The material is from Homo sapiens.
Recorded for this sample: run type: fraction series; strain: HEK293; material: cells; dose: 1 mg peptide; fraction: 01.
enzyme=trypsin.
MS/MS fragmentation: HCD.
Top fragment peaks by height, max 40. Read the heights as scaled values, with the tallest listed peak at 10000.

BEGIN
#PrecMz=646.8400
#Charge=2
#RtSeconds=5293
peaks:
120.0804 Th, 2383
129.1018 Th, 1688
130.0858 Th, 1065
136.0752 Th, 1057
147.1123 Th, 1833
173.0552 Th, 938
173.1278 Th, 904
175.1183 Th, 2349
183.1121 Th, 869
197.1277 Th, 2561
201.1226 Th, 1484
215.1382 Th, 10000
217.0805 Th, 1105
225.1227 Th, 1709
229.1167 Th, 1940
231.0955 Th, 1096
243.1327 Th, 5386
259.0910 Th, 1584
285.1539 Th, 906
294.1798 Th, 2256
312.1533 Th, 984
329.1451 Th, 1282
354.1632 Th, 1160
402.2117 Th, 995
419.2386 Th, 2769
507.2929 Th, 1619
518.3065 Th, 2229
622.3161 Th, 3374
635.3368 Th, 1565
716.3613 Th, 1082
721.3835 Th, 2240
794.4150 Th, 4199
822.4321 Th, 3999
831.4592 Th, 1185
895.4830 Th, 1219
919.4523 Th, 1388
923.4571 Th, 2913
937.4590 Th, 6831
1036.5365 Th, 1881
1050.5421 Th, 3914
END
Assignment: ELLDTVN[Deamidated]NVFK
Conf.: 95%
Modified residues: deamidation on N7
Calculated mass: 1291.6660 Da
Mass error: -0.4 ppm
Intensity explained: 64%
Precursor neutral mass: 1291.665 Da
Residues the ladder does not order: E1-L2, N8-V9
Assignments: y1 147.1123 | y2 294.1798 | y4 507.2929 | y5 622.3161 | y6 721.3835 | y7 822.4321 | y8 937.4590 | y9 1050.5421 | b2 243.1327 | y1-H2O 129.1018 | y1-NH3 130.0858 | y8-H2O 919.4523 | b2-H2O 225.1227 | a2 215.1382 | TV-CO internal 173.1278 | TV-H2O internal 183.1121 | TV internal 201.1226 | DT internal 217.0805 | LD internal 229.1167 | VN[Deamidated]N internal 329.1451 | imm. F 120.0804
Apparently also in the isolation window: EELEFEVPFR/2 at m/z 647.82, with y1 175.1183 | b2 259.0910 | y3 419.2386 | y4 518.3065 | y6 794.4150 | y7 923.4571 | y8 1036.5365